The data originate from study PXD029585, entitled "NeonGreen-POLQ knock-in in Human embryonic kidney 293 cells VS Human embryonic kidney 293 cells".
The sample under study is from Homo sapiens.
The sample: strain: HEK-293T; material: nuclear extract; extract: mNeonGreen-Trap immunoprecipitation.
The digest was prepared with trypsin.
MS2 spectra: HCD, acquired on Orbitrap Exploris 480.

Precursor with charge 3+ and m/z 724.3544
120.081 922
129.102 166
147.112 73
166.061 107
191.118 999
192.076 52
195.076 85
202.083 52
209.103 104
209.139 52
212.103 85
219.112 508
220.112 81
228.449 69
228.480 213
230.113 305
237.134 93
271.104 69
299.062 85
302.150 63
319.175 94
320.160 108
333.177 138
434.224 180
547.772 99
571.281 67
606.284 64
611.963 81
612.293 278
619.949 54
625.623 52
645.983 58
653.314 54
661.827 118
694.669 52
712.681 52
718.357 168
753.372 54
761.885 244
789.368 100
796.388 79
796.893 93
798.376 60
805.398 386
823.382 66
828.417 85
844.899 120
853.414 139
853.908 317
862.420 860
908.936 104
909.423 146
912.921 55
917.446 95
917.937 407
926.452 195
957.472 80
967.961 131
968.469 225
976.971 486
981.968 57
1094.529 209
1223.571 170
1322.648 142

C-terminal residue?
Lysine (K)

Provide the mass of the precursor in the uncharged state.
It comes to 2170.041 Da, via (m/z − 1.00728) × 3.

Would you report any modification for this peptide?
No modifications to list.

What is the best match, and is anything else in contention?
AFTQNSSLVEHERTHTGEK 0.99

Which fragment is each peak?
120.081 immonium F; 129.102 y1-H2O; 147.112 y1; 191.118 a2; 202.083 internal-NS; 209.103 y4-NH3²⁺; 212.103 internal-TQ-H2O; 219.112 b2; 230.113 internal-TQ; 302.150 b3-H2O; 320.160 b3; 333.177 y3; 434.224 y4; 547.772 y9²⁺; 571.281 y5; 612.293 y10²⁺; 653.314 y11-NH3²⁺; 661.827 y11²⁺; 718.357 y12²⁺; 753.372 y13-NH3²⁺; 761.885 y13²⁺; 796.388 y14-H2O²⁺; 796.893 y14-NH3²⁺; 805.398 y14²⁺; 828.417 y7; 853.414 y15-H2O²⁺; 853.908 y15-NH3²⁺; 862.420 y15²⁺; 917.446 y16-H2O²⁺; 917.937 y16-NH3²⁺; 926.452 y16²⁺; 957.472 y8; 967.961 y17-H2O²⁺; 968.469 y17-NH3²⁺; 976.971 y17²⁺; 1094.529 y9; 1223.571 y10; 1322.648 y11

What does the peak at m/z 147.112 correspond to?
The peak at m/z 147.112 belongs to y1, i.e. the last residue (K), charge 1+.

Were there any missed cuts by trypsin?
Yes, 1: after R13.

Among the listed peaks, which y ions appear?
y1, y3, y4, y5, y7, y8, y9, y10, y11, y12, y13, y14, y15, y16 and y17.